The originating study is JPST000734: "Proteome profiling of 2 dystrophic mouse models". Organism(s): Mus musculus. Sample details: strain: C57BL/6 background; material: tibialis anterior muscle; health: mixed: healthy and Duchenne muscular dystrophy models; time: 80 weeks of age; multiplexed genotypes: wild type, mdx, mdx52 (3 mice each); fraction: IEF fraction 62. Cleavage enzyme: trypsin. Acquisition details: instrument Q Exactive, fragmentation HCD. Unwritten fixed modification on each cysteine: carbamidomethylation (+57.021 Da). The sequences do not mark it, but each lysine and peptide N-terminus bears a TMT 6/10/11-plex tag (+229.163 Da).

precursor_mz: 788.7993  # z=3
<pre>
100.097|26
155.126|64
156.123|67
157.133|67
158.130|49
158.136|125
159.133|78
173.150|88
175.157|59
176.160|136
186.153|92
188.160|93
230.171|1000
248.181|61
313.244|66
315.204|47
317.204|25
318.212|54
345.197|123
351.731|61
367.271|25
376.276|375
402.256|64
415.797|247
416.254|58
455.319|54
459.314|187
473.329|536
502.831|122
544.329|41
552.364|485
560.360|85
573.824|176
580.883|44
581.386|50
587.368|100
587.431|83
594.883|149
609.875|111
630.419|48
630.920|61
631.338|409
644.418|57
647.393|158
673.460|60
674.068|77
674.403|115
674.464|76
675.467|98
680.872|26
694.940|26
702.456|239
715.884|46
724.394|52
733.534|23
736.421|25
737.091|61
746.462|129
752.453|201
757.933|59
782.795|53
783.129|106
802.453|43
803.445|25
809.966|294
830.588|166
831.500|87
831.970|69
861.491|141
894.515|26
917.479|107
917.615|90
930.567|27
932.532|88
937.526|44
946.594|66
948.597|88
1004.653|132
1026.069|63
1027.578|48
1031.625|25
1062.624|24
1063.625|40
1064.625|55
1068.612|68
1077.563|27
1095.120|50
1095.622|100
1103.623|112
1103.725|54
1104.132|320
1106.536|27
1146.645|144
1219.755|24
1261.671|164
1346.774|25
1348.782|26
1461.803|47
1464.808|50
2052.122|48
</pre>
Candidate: DKEVTDDVSSPKK [99%]
Calculated monoisotopic mass: 2363.3719 Da
Mass error: +1.7 ppm
Share of listed intensity explained: 48%
Bonds covered: 11 of 12
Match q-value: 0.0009
Source protein: Triadin (Trdn, E9Q9K5)
Residues: 633-645
Protein's organism: Mus musculus
Precursor neutral mass: 2363.376 Da
Order taken from the database: T5-D6
Fragment ions: 230.17 (tag ion) | 317.20 (a1) | 345.20 (b1) | 351.73 (b2²⁺) | 367.27 (y2²⁺) | 376.28 (y1) | 415.80 (y3²⁺) | 416.25 (b3²⁺) | 459.31 (y4²⁺) | 502.83 (y5²⁺) | 552.36 (y6²⁺) | 573.82 (b6²⁺) | 609.88 (y7²⁺) | 631.34 (b7²⁺) | 674.07 (y12³⁺) | 674.40 (y12³⁺+i) | 674.46 (a2) | 680.87 (b8²⁺) | 702.46 (b2) | 724.39 (b9²⁺) | 733.53 (y2) | 782.80 (parent-H2O³⁺) | 783.13 (parent-NH3³⁺) | 830.59 (y3) | 831.50 (b3) | 831.97 (y11²⁺) | 917.62 (y4) | 930.57 (b4) | 1004.65 (y5) | 1103.73 (y6) | 1146.65 (b6) | 1261.67 (b7)